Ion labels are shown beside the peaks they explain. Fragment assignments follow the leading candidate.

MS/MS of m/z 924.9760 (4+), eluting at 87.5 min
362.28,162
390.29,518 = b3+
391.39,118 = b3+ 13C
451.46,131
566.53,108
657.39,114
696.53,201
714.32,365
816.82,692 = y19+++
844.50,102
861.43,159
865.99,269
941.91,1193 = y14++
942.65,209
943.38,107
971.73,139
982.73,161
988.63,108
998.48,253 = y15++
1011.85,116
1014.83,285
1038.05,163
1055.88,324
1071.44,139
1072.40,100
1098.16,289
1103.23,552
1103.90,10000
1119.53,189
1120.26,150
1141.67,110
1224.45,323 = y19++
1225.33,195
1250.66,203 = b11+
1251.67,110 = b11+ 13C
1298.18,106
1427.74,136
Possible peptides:
- (+42.01)-SFIPVAEDSDFPIQNLPYGVFSTQSNPK(+304.21)PR (90%)
Mods: acetylation on the N-terminus and an iTRAQ 8-plex tag on K28
Chemical formula: C162[13C]7H254N41[15N]O51
Error: -0.8 ppm
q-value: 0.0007
Source protein: Fumarylacetoacetase (Fah, P25093)
Residues: 2-31
Measured neutral mass: 3695.875 Da
Order not fixed by the main ion series: S1-I3, P4-F11, P12-N15, P17-R30

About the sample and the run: organism=Rattus rattus. Experimental condition: material: INS-1E insulinoma cells; strain: INS-1E. Proteins were subjected to digestion with trypsin. Note that the data were acquired on LTQ Orbitrap Velos with CID fragmentation. Expect fragment mass errors of up to 0.5 m/z.